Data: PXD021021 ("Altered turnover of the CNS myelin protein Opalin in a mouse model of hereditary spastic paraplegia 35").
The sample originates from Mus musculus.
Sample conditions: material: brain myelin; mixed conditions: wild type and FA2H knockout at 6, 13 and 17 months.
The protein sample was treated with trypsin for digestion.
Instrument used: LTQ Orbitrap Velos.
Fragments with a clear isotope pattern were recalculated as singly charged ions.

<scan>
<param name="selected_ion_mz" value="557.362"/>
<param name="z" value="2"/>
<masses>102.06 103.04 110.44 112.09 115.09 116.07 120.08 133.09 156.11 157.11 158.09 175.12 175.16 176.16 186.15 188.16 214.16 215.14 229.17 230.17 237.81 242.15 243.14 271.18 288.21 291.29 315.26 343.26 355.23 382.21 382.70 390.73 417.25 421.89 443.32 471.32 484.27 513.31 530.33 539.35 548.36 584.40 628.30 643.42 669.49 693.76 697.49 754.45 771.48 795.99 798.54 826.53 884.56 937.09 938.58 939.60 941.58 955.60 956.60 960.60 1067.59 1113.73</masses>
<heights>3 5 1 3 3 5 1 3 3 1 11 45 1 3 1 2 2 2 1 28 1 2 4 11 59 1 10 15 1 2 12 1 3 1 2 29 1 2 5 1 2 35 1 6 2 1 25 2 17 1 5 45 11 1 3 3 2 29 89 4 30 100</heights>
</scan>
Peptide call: [TMT6plex]-LQILELR
Certainty: fairly high, 95%
Bond coverage: 6 of 6
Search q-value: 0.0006
Neutral mass: 1112.709 Da
Stretches of unproven order: none
Identified fragments: 102.06 E immonium, 112.09 R-NH3 immonium, 158.09 y1-NH3, 175.12 y1, 214.16 QI-CO internal, 215.14 LE-CO internal, 230.17 whole tag, 242.15 QI internal, 243.14 LE internal, 271.18 y2-NH3, 288.21 y2, 315.26 a1, 343.26 b1, 417.25 y3, 443.32 a2, 471.32 b2, 530.33 y4, 548.36 p-H2O++, 584.40 b3, 643.42 y5, 669.49 a4, 697.49 b4, 754.45 y6-NH3, 771.48 y6, 798.54 a5, 826.53 b5, 1113.73 p